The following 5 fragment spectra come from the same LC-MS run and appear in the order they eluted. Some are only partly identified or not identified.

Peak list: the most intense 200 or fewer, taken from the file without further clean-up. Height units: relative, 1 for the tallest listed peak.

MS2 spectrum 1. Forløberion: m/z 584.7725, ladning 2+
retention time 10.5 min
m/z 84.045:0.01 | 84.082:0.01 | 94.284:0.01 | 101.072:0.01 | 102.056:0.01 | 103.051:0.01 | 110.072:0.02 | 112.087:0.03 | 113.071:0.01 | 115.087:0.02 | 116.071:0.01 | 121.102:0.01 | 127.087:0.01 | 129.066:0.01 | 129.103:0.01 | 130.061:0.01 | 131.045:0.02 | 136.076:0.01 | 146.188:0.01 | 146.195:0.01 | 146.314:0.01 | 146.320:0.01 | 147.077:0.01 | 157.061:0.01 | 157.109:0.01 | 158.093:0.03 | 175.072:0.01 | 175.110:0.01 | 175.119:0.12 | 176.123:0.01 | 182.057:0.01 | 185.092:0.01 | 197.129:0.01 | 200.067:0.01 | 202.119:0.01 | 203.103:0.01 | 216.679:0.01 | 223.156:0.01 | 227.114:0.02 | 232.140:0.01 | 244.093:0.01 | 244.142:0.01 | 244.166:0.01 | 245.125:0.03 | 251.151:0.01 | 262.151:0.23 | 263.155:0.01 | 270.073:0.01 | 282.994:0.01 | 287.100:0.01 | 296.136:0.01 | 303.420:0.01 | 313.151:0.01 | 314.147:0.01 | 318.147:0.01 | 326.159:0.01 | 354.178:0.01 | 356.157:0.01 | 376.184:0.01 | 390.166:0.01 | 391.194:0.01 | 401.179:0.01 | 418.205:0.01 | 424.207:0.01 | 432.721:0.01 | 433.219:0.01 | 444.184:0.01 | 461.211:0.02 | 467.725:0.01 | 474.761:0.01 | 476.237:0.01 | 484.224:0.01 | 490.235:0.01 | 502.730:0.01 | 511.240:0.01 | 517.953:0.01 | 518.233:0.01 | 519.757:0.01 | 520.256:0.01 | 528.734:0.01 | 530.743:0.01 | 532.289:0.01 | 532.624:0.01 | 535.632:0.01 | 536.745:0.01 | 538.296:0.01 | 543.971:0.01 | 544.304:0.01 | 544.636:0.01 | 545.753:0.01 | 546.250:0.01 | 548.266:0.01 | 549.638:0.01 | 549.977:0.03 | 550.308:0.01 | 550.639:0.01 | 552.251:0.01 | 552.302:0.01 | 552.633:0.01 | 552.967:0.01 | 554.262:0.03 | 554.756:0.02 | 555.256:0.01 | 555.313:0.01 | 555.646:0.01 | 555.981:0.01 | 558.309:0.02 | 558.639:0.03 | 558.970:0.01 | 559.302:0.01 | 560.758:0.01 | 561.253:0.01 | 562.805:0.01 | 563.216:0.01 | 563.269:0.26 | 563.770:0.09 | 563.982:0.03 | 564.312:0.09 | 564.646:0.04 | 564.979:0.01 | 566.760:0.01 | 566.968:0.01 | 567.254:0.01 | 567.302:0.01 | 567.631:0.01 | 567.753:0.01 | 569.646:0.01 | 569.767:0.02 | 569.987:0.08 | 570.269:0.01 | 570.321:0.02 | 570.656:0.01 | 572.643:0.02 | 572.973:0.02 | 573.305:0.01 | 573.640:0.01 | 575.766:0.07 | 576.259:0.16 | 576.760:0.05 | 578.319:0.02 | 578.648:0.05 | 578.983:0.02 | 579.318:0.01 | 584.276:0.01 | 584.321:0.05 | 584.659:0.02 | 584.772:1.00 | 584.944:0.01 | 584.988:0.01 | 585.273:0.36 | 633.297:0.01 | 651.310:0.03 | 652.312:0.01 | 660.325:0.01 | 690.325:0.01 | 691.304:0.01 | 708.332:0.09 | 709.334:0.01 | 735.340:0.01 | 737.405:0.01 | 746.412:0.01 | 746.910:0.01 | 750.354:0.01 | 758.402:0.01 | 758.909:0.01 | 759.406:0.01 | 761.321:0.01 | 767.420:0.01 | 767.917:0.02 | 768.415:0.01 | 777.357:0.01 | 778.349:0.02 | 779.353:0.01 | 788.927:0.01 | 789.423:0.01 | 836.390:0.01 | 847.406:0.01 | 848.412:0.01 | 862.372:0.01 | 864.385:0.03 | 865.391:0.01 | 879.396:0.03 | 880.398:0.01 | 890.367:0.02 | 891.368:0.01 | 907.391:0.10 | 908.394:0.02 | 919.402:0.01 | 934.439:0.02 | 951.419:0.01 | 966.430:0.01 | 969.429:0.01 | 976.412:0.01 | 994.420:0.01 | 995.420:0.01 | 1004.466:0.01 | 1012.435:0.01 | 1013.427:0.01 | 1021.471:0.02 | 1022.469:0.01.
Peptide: (+43.01)-SSSRGPYESR, 0.90
Residues whose order the peaks leave open: none
Annotated peaks: 175.119 = y1 +R; 262.151 = y2 +S; 391.194 = y3 +E; 554.262 = y4 +Y; 651.310 = y5 +P; 326.159 = y5++; 708.332 = y6 +G; 432.721 = y7++ +R; 476.237 = y8++ +S; 519.757 = y9++ +S; 131.045 = b1 +(+43.01)-S; 461.211 = b4 +SSR; 518.233 = b5 +G; 778.349 = b7 +PY; 907.391 = b8 +E; 994.420 = b9 +S; 157.109 = y1-H2O; 158.093 = y1-NH3; 244.142 = y2-H2O; 245.125 = y2-NH3; 633.297 = y5-H2O; 690.325 = y6-H2O; 691.304 = y6-NH3; 847.406 = y7-NH3; 424.207 = y7-NH3++; 934.439 = y8-NH3; 467.725 = y8-NH3++; 1021.471 = y9-NH3; 511.240 = y9-NH3++; 200.067 = b2-H2O; 287.100 = b3-H2O; 444.184 = b4-NH3; 761.321 = b7-NH3; 890.367 = b8-NH3; 976.412 = b9-H2O; 103.051 = a1; 433.219 = a4; 490.235 = a5; 750.354 = a7; 879.396 = a8; 966.430 = a9; 575.766 = parent-H2O++; 576.259 = parent-NH3++; 584.772 = parent++; 147.077 = int(SS-CO); 157.061 = int(SS-H2O); 175.072 = int(SS); 318.147 = int(GPY); 390.166 = int(PYE); 84.045 = E-H2O immonium; 102.056 = E immonium; 112.087 = R-NH3 immonium; 136.076 = Y immonium; 176.123 = y1 13C; 263.155 = y2 13C; 520.256 = y9++ 13C; 576.760 = parent-NH3++ 13C; 585.273 = parent++ 13C; 652.312 = y5 13C; 709.334 = y6 13C; 779.353 = b7 13C; 848.412 = y7-NH3 13C; 880.398 = a8 13C; 891.368 = b8-NH3 13C; 908.394 = b8 13C; 995.420 = b9 13C; 1022.469 = y9-NH3 13C

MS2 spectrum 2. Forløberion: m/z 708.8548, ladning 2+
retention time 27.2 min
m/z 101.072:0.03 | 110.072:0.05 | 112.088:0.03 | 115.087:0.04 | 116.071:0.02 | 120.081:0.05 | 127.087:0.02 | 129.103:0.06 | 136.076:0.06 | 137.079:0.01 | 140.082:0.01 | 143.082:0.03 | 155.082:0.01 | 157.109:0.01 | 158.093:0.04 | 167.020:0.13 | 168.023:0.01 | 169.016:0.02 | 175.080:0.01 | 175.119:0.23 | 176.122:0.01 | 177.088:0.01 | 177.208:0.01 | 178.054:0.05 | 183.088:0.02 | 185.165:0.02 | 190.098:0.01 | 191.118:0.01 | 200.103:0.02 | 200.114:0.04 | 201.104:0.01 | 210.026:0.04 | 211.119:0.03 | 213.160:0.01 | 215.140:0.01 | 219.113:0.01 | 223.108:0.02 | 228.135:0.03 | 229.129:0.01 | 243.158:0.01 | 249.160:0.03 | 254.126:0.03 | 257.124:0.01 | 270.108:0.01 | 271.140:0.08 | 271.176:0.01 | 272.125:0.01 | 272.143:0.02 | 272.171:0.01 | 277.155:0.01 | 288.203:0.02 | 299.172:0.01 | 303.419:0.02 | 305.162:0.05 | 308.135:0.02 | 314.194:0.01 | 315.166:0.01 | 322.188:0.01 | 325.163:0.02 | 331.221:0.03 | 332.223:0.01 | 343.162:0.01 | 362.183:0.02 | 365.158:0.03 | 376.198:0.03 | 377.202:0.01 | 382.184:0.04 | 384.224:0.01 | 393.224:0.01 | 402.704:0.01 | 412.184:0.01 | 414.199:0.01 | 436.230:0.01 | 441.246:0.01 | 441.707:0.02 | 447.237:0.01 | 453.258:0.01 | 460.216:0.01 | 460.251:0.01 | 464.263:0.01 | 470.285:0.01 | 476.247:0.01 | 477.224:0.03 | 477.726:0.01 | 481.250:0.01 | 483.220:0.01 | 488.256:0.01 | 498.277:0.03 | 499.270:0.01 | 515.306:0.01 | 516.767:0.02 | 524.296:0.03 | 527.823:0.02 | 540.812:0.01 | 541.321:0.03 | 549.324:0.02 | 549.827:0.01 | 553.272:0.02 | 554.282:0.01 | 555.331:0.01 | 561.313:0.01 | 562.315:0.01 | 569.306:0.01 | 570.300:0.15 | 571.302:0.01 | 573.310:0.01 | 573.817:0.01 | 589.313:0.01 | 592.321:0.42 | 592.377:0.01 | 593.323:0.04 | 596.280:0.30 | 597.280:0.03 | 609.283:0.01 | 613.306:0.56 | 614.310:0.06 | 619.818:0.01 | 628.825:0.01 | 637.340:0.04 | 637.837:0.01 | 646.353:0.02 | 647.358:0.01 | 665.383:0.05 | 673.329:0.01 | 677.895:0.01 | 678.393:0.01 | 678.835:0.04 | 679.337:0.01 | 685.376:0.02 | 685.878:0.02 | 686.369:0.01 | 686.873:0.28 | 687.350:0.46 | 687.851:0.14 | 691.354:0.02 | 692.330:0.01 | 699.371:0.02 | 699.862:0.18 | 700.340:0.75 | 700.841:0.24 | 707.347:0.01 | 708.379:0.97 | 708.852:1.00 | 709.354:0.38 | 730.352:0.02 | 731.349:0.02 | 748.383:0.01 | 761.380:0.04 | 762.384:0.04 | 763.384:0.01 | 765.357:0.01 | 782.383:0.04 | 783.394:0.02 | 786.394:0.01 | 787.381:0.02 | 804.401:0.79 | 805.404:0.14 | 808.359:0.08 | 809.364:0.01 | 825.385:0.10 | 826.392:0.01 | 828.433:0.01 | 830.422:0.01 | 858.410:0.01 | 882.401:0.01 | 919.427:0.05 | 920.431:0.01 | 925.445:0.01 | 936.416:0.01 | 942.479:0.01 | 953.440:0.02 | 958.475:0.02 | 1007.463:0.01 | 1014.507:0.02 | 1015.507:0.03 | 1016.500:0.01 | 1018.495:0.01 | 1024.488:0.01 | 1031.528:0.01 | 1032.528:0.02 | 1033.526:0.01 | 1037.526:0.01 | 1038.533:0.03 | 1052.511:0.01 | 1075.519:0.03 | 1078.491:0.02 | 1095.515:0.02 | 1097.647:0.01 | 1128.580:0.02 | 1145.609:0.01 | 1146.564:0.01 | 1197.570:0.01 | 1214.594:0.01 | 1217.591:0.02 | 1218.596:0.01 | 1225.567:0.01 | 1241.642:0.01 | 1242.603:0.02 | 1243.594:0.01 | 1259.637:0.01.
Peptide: (+43.01)-RAAGVDPDGAAAFR, 0.85
Residues whose order the peaks leave open: P7-D8
Annotated peaks: 175.119 = y1 +R; 322.188 = y2 +F; 393.224 = y3 +A; 464.263 = y4 +A; 592.321 = y6 +GA; 804.401 = y8 +PD; 402.704 = y8++; 919.427 = y9 +D; 460.216 = y9++; 1018.495 = y10 +V; 1075.519 = y11 +G; 1146.564 = y12 +A; 1217.591 = y13 +A; 200.114 = b1 +(+43.01)-R; 498.277 = b5; 613.306 = b6 +D; 825.385 = b8 +PD; 882.401 = b9 +G; 441.707 = b9++; 953.440 = b10 +A; 477.224 = b10++; 1024.488 = b11 +A; 1095.515 = b12 +A; 157.109 = y1-H2O; 158.093 = y1-NH3; 305.162 = y2-NH3; 376.198 = y3-NH3; 447.237 = y4-NH3; 786.394 = y8-H2O; 787.381 = y8-NH3; 254.126 = b2-NH3; 325.163 = b3-NH3; 382.184 = b4-NH3; 481.250 = b5-NH3; 596.280 = b6-NH3; 808.359 = b8-NH3; 936.416 = b10-NH3; 1007.463 = b11-NH3; 1078.491 = b12-NH3; 1225.567 = b13-NH3; 243.158 = a2; 314.194 = a3; 470.285 = a5; 925.445 = a10; 700.340 = parent-NH3++; 708.852 = parent++; 115.087 = int(AA-CO); 143.082 = int(AA); 191.118 = int(AF-CO); 200.103 = int(AAG); 219.113 = int(AF); 228.135 = int(AGV); 270.108 = int(PDG); 271.140 = int(GAAA); 272.125 = int(GVD); 299.172 = int(AAGV); 343.162 = int(AGVD); 412.184 = int(PDGAA); 483.220 = int(PDGAAA); 112.088 = R-NH3 immonium; 120.081 = F immonium; 176.122 = y1 13C; 272.143 = int(GAAA) 13C; 377.202 = y3-NH3 13C; 477.726 = b10++ 13C; 593.323 = y6 13C; 597.280 = b6-NH3 13C; 614.310 = b6 13C; 700.841 = parent-NH3++ 13C; 709.354 = parent++ 13C; 805.404 = y8 13C; 809.364 = b8-NH3 13C; 826.392 = b8 13C; 920.431 = y9 13C; 1218.596 = y13 13C

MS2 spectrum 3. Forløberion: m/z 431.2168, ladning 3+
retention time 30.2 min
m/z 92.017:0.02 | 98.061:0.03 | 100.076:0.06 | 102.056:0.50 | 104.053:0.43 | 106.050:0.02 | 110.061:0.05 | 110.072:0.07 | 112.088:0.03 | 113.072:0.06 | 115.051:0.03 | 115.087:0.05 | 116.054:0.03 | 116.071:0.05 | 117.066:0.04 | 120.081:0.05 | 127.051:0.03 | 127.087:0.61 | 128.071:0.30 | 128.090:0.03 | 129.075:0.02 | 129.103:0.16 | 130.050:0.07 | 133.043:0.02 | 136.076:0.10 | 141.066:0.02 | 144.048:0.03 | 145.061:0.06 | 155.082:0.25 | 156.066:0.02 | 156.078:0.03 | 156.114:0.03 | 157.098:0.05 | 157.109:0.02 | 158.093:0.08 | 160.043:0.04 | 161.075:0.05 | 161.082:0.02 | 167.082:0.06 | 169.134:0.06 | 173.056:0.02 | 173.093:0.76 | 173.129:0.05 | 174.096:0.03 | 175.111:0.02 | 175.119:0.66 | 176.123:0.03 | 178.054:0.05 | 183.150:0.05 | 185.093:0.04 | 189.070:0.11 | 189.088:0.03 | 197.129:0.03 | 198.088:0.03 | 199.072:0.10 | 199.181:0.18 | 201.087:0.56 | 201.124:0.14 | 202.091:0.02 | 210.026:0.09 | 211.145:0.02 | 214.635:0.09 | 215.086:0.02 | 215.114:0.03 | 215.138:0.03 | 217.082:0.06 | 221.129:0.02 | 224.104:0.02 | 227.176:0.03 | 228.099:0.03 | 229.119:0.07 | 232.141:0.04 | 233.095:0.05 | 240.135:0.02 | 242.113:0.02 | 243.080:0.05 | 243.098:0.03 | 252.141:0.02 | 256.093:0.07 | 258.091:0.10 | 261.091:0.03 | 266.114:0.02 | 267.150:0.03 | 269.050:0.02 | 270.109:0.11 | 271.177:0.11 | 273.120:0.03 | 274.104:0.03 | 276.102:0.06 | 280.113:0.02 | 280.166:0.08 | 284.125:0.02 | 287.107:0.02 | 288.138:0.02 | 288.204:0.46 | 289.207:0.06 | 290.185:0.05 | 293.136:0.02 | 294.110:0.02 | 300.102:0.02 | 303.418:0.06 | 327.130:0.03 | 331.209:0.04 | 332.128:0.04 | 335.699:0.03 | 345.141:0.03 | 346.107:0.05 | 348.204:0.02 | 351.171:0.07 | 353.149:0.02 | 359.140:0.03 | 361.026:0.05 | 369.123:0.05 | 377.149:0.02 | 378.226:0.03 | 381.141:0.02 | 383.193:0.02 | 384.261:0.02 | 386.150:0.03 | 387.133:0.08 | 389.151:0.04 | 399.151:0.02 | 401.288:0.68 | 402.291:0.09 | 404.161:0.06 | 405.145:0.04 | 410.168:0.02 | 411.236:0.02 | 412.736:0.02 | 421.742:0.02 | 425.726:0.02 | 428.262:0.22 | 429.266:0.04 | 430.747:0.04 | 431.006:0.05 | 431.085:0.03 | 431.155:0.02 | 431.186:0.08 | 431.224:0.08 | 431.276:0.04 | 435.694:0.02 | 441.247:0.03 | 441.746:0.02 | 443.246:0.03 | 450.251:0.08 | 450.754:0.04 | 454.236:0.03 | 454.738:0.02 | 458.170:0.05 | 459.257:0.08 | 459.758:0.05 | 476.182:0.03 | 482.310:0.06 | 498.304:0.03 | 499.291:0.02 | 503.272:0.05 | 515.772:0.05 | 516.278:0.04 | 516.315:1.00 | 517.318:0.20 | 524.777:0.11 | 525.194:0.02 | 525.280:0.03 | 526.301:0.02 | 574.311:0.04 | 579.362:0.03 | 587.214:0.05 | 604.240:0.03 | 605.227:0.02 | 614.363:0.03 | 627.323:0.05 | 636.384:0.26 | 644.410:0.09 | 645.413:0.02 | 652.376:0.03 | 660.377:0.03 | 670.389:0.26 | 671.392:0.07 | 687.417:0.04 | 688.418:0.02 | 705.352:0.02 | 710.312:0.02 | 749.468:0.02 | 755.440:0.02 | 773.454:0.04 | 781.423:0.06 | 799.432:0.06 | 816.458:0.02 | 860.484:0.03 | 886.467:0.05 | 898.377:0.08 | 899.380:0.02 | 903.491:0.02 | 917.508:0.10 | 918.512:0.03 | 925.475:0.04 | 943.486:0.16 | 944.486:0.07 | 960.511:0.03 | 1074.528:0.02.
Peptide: AEMGSEK(+43.01)DLLR, 0.90
Residues whose order the peaks leave open: A1-E2
Annotated peaks: 175.119 = y1 +R; 288.204 = y2 +L; 401.288 = y3 +L; 516.315 = y4 +D; 687.417 = y5 +K(+43.01); 816.458 = y6 +E; 903.491 = y7 +S; 960.511 = y8 +G; 201.087 = b2 +AE; 332.128 = b3 +M; 389.151 = b4 +G; 476.182 = b5 +S; 605.227 = b6 +E; 157.109 = y1-H2O; 158.093 = y1-NH3; 271.177 = y2-NH3; 384.261 = y3-NH3; 498.304 = y4-H2O; 499.291 = y4-NH3; 670.389 = y5-NH3; 335.699 = y5-NH3++; 799.432 = y6-NH3; 886.467 = y7-NH3; 443.246 = y7-H2O++; 943.486 = y8-NH3; 1074.528 = y9-NH3; 458.170 = b5-H2O; 587.214 = b6-H2O; 173.093 = a2; 117.066 = int(GS-CO); 127.051 = int(GS-H2O); 145.061 = int(GS); 161.075 = int(MG-CO); 189.070 = int(MG); 189.088 = int(SE-CO); 199.072 = int(SE-H2O); 199.181 = int(LL-CO); 201.124 = int(DL-CO); 217.082 = int(SE); 227.176 = int(LL); 229.119 = int(DL); 233.095 = int(EM-CO); 243.080 = int(EM-H2O); 256.093 = int(GSE-H2O); 258.091 = int(MGS-H2O); 261.091 = int(EM); 274.104 = int(GSE); 276.102 = int(MGS); 405.145 = int(EMGS); 102.056 = E immonium; 104.053 = M immonium; 112.088 = R-NH3 immonium; 174.096 = a2 13C; 176.123 = y1 13C; 202.091 = b2 13C; 289.207 = y2 13C; 402.291 = y3 13C; 517.318 = y4 13C; 671.392 = y5-NH3 13C; 688.418 = y5 13C; 944.486 = y8-NH3 13C

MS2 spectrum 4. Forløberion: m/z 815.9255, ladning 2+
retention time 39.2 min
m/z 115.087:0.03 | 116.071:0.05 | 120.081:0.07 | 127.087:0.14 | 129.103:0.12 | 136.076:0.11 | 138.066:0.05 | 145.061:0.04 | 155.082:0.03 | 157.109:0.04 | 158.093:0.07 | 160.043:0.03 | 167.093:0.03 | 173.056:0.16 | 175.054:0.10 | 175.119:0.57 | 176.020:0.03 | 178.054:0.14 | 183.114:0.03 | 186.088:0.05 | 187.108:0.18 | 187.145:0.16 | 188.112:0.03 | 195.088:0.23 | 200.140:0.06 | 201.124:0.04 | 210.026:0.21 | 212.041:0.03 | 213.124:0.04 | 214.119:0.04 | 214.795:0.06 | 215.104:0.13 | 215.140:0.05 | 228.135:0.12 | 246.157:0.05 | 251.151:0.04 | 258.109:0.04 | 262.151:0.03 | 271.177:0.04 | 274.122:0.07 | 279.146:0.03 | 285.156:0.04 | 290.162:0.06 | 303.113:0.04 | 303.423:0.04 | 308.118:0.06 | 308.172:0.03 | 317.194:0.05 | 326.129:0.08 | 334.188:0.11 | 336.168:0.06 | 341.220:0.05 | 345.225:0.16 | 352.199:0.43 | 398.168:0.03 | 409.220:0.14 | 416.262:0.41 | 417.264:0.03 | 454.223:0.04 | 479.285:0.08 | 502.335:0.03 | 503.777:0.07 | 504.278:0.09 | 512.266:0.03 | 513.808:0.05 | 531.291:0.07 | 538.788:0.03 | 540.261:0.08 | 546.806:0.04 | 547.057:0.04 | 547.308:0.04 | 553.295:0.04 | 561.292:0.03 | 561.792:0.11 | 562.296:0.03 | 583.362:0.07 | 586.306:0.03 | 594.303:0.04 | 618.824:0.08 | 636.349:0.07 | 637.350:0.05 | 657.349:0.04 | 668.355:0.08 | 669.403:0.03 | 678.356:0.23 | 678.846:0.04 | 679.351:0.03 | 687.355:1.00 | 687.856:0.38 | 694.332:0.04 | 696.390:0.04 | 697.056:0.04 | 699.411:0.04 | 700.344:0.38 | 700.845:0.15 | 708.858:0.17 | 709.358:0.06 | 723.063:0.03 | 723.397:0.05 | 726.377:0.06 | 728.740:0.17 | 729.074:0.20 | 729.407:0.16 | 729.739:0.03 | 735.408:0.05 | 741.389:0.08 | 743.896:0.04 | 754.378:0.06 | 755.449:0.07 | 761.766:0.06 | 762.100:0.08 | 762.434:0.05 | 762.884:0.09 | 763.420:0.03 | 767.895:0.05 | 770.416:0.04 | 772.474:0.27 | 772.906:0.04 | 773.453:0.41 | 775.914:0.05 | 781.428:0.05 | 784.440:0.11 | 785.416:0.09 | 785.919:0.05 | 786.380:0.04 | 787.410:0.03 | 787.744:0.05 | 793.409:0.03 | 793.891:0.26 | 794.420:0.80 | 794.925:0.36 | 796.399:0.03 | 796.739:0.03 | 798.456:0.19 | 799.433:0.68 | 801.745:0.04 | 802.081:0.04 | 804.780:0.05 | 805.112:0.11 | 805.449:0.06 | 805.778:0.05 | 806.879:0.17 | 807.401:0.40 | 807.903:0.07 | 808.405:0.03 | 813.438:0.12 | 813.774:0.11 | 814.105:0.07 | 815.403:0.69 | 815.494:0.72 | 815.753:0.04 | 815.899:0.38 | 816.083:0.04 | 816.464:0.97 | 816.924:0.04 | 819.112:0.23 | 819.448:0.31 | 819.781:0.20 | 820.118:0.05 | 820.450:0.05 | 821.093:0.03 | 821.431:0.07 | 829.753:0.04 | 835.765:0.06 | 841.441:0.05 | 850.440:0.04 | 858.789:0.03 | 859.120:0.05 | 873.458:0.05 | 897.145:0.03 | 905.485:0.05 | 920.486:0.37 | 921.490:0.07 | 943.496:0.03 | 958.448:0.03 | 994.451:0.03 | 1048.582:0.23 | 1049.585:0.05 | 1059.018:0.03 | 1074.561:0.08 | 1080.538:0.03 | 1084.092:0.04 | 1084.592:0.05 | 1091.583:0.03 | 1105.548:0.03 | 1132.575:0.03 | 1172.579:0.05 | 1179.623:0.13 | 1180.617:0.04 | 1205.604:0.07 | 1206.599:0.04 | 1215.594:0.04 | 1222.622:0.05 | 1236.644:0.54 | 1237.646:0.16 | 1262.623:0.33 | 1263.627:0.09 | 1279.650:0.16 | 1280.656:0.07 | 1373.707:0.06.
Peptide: TLHGMK(+43.01)LEFDVAAR, 0.90
Residues whose order the peaks leave open: T1-L2
Annotated peaks: 175.119 = y1 +R; 246.157 = y2 +A; 317.194 = y3 +A; 416.262 = y4 +V; 531.291 = y5 +D; 678.356 = y6 +F; 807.401 = y7 +E; 920.486 = y8 +L; 1091.583 = y9 +K(+43.01); 1222.622 = y10 +M; 1279.650 = y11 +G; 708.858 = y12++ +H; 215.140 = b2 +TL; 352.199 = b3 +H; 409.220 = b4 +G; 540.261 = b5 +M; 1215.594 = b10; 157.109 = y1-H2O; 158.093 = y1-NH3; 1074.561 = y9-NH3; 1205.604 = y10-NH3; 1262.623 = y11-NH3; 700.344 = y12-NH3++; 334.188 = b3-H2O; 694.332 = b6-NH3; 187.145 = a2; 512.266 = a5; 308.172 = int(LHG); 326.129 = int(HGM); 120.081 = F immonium; 417.264 = y4 13C; 700.845 = y12-NH3++ 13C; 709.358 = y12++ 13C; 808.405 = y7 13C; 921.490 = y8 13C; 1206.599 = y10-NH3 13C; 1263.627 = y11-NH3 13C; 1280.656 = y11 13C

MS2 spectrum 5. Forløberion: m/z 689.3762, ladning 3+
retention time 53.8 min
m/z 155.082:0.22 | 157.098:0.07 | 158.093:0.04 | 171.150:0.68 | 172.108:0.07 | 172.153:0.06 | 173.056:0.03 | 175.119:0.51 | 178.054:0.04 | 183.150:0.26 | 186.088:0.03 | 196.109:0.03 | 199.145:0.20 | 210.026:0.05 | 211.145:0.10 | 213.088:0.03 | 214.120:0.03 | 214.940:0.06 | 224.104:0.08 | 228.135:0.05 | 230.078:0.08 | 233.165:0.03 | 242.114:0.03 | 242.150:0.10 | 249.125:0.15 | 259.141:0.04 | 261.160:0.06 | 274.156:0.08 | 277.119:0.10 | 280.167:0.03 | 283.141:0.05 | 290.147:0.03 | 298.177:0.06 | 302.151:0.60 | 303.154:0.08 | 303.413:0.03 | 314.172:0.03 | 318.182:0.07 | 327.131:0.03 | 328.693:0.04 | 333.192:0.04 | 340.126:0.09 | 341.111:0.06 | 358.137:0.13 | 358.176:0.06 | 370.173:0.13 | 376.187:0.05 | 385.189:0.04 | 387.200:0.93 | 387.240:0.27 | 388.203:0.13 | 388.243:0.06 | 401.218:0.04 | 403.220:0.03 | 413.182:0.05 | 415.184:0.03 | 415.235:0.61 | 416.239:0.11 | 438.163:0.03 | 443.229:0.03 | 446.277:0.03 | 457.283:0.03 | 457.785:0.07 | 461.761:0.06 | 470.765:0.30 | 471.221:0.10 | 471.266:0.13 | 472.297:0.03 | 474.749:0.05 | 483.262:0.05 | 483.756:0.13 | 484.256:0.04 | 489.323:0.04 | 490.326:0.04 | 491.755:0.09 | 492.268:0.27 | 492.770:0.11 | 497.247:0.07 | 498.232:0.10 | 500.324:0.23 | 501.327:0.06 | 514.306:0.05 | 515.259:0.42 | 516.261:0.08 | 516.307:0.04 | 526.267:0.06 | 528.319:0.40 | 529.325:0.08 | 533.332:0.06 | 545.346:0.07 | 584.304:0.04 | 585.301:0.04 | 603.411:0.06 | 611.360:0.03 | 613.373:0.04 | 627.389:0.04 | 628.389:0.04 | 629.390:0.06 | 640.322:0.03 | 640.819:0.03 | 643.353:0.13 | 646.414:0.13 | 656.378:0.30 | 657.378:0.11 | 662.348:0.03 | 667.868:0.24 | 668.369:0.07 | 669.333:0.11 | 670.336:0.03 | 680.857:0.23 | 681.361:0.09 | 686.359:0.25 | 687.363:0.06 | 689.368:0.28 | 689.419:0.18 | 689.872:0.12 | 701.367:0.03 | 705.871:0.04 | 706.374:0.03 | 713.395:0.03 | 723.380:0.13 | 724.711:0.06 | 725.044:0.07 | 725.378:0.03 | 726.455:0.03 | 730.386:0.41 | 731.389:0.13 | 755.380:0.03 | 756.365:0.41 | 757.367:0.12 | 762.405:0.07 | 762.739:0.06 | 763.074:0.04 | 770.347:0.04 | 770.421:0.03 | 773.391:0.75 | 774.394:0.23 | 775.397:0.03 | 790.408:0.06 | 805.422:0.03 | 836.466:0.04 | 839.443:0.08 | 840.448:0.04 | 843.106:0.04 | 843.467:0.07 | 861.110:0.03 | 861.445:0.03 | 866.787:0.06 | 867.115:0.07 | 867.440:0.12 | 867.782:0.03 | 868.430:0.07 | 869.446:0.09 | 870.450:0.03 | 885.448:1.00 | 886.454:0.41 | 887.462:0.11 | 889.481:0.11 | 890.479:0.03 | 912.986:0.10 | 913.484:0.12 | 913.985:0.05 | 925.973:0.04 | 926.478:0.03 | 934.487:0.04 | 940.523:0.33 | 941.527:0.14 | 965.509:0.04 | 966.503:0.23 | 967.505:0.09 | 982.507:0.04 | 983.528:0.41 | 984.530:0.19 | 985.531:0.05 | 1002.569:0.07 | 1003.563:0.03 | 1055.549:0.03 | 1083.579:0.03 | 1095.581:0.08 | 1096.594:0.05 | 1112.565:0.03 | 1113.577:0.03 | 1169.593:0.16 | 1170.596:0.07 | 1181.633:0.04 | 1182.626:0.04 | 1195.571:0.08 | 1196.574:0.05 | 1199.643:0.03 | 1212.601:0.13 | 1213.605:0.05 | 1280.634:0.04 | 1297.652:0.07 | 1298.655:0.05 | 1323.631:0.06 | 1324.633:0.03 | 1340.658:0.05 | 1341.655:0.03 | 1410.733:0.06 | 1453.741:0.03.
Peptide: not identified

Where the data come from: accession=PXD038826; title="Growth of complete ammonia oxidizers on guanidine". Source organism: Candidatus Nitrospira inopinata. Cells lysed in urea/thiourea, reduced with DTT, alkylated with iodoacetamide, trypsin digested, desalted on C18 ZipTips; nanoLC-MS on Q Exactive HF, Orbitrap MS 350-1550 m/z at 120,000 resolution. The peptides result from digestion with trypsin. MS/MS on Q Exactive HF, fragmentation by HCD.